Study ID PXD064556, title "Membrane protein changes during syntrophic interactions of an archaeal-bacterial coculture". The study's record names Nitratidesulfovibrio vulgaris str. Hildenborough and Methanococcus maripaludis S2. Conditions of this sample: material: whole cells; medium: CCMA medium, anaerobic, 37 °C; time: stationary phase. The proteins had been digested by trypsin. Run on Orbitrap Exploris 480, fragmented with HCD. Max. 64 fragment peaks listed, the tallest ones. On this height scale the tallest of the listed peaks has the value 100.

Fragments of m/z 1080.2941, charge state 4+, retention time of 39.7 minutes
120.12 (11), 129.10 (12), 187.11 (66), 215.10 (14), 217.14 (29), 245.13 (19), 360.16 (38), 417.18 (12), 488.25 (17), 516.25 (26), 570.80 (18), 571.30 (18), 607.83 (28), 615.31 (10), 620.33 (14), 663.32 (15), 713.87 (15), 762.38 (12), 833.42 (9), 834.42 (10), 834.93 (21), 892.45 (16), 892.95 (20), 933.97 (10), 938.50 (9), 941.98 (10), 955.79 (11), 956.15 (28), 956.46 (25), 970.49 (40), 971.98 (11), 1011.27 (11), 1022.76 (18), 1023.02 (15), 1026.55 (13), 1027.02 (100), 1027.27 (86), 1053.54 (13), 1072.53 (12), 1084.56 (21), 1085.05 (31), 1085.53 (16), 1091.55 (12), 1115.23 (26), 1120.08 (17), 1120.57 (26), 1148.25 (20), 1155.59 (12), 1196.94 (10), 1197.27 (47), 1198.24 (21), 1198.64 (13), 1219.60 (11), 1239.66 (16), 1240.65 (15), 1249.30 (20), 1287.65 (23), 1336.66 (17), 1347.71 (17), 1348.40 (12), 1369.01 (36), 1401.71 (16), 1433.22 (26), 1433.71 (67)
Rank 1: DVPFDGVFVAIGHVPNSEQAADLGVDLEPDGSIKVDRHM[Oxidation]R
Probability correct: 90%
Chemical formula: C188H293N53O62S
Mass error: +8.1 ppm
Bond coverage: 17 of 39
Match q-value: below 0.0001
Observed mass: 4317.147 Da
Matched peaks: y18^2+ at 1027.02, y26^2+ M+1 at 1433.71, a2 at 187.11, y17^2+ at 970.49, int PFD at 360.16, y10^2+ at 607.83, int PFDGV at 516.25, y26^2+ at 1433.22, y14^2+ at 834.93, y19^2+ at 1084.56, y15^2+ M+1 at 892.95, y9-NH3^2+ M+1 at 571.30, y9-NH3^2+ at 570.80, y20^2+ at 1120.08, b13-H2O at 1336.66, y15^2+ at 892.45, y39^3+ at 1401.71, y12^2+ at 713.87, int PFDGVF at 663.32, b2 at 215.10, y29^3+ at 1053.54, int PFDG at 417.18, y21^2+ at 1155.59, y22^2+ at 1219.60, y26^3+ at 955.79, b35^3+ at 1196.94, y16^2+ at 941.98, y4 at 615.31, y17-CH4SO^2+ at 938.50